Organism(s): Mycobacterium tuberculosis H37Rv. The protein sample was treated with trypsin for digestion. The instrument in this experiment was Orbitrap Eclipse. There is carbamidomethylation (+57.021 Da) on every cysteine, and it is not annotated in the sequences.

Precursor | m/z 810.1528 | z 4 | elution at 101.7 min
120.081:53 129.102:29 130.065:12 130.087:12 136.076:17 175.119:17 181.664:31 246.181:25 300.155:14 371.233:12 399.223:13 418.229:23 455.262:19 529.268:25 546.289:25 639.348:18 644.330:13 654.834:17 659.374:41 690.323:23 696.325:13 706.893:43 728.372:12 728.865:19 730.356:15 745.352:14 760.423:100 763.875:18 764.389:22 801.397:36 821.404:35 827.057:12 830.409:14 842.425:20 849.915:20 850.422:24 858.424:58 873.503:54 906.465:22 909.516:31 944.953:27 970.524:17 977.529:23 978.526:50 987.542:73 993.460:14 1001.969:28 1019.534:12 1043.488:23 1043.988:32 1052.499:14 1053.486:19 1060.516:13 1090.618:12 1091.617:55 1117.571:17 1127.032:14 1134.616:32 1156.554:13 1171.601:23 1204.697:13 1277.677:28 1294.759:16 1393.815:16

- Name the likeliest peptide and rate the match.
  #1 KLETGDQGASLAHFADGW[+3.9949]NTFNLTLQGDVK [probable]

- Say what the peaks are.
  120.081	immonium F
129.102	y1-18
130.087	y1-17
246.181	y2
371.233	b3
418.229	y4
529.268	y5-17
546.289	y5
644.330	b6
654.834	b13(2+)
659.374	y6
728.372	b14(2+)
760.423	y7
763.875	b15(2+)
821.404	b16(2+)
849.915	b17(2+)
850.422	b17(2+) isotope
873.503	y8
944.953	b18(2+)
970.524	y9-17
987.542	y9
993.460	b19-17(2+)
1001.969	b19(2+)
1043.488	b20-18(2+)
1043.988	b20-17(2+)
1052.499	b20(2+)
1060.516	y19-18(2+)
1117.571	y10-17
1134.616	y10
1171.601	b12

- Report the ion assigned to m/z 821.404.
  That's b16(2+) at m/z 821.404, in other words the first 16 residues (KLETGDQGASLAHFAD), charge 2+.

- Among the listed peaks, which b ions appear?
  b3, b6, b12, b13, b14, b15, b16, b17, b18, b19 and b20.

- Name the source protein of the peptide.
  ESX-1 secretion-associated protein EspB (espB, P9WJD9), residues 139 to 168.

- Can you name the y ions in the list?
  y2, y4, y5, y6, y7, y8, y9 and y10.